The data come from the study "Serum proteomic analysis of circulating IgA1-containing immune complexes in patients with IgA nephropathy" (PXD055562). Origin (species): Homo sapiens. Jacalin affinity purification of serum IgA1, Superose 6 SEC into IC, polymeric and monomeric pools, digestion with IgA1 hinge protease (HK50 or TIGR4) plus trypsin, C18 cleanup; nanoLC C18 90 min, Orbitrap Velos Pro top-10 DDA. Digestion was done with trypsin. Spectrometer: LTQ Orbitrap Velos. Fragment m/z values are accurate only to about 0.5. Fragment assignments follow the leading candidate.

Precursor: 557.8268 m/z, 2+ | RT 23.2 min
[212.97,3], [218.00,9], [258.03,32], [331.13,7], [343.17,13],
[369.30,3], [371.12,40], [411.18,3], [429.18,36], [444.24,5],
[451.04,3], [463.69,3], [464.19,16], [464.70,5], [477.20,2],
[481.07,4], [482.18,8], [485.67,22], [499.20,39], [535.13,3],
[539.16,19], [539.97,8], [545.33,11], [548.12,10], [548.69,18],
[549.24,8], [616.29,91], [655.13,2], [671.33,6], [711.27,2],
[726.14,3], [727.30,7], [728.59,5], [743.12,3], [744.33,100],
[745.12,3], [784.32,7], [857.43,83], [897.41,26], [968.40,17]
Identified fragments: 331.13 (y3 +AIK), 444.24 (y4 +I), 857.43 (y8), 429.18 (y8++), 258.03 (b2 +QE), 784.32 (b7), 968.40 (b9 +AI), 539.16 (b5-H2O), 548.69 (p-H2O++), 539.97 (b5-H2O isotope)
Best match: QEVSINIAIK
Confidence in the match: about even
Measured neutral mass: 1113.639 Da